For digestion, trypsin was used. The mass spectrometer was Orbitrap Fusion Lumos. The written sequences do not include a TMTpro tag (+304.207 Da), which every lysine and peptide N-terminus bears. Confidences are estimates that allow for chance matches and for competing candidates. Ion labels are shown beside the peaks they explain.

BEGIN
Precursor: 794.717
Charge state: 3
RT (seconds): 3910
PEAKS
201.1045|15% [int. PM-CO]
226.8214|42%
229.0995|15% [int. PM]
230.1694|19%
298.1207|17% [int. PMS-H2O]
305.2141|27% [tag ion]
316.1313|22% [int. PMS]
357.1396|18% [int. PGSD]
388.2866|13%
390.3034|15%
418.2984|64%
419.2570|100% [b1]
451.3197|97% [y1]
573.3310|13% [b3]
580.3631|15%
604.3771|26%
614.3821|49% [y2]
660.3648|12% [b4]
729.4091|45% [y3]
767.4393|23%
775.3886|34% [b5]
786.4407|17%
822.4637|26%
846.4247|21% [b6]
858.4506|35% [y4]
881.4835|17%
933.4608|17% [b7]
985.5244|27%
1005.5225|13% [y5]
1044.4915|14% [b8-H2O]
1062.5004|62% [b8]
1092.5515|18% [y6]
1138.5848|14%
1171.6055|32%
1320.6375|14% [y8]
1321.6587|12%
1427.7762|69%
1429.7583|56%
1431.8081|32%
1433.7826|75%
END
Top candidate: NPGSDASEPMSFEDYK - 0.75; NPGSDASEPMSFDEYK - 0.20
Neutral mass: 2381.129 Da